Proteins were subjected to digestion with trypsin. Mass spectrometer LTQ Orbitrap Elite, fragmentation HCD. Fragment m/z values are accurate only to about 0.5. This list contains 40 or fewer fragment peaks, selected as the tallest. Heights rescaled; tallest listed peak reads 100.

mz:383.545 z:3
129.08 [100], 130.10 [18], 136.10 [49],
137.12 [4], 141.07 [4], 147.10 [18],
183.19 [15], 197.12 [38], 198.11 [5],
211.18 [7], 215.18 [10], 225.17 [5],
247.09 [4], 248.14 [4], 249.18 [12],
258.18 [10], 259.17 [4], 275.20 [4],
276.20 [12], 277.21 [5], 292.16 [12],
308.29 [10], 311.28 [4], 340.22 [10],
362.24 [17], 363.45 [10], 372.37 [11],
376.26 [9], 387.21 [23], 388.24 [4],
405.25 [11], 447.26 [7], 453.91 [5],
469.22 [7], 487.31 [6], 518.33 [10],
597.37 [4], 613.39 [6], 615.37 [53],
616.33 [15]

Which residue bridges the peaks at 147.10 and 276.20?
The residue mass of glutamate (E) is 129.04, which matches the gap of 129.10.

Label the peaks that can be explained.
y1-H2O 129.08, Imm-Y 136.10, y1 147.10, a2 215.18, b2-H2O 225.17, y2-H2O 258.18, y2 276.20, y5++ 308.29, y6++ 372.37, y3-H2O 387.21, y3 405.25, y7++ 453.91, y4 518.33, y5-H2O 597.37, b5-H2O 613.39, y5 615.37, y5 iso1 616.33

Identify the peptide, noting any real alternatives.
ELYKPIEEK
Confidence: 0.99